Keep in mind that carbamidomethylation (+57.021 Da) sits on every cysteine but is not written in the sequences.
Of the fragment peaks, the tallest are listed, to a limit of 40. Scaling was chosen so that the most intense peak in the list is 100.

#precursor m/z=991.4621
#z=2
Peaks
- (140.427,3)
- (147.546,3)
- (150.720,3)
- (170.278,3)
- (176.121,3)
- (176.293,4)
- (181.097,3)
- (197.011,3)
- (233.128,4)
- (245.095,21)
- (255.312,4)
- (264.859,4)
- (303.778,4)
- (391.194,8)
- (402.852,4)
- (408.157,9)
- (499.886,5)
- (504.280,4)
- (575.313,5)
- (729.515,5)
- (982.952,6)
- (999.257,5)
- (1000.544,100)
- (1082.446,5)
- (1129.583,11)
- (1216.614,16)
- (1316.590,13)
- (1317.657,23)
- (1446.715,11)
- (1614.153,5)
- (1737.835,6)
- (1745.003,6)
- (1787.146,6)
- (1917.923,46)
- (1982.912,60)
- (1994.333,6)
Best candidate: PM[Oxidation]YQETSEPSLQALESR (0.99)
Calculated monoisotopic mass: 1980.9099 Da
Explained intensity: 53%
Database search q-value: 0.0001
Taxon: Mus musculus
Neutral mass: 1980.910 Da
Peak identities: 181.097 b2-CH4SO, 245.095 b2, 391.194 y3, 408.157 b3, 504.280 y4, 575.313 y5, 982.952 prec-NH3(2+), 1000.544 y9, 1129.583 y10, 1216.614 y11, 1317.657 y12, 1446.715 y13, 1737.835 y15

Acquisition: Derived from Mus musculus. Desthiobiotinylated in vitro transcribed RNA probes on streptavidin beads incubated with differentiated CAD or N2a cell lysate; eluates TCA-precipitated, microwave-assisted trypsin digestion; nanoAcquity UPLC with Q Exactive, HCD; MaxQuant label-free. Sample details: material: RNA pull-down eluate from differentiated neuronal cell lysate; extract: desthiobiotinylated RNA affinity purification. Enzyme used for proteolysis: trypsin. The instrument used was Q Exactive HF. Note that fragments of known charge are reported as if singly charged.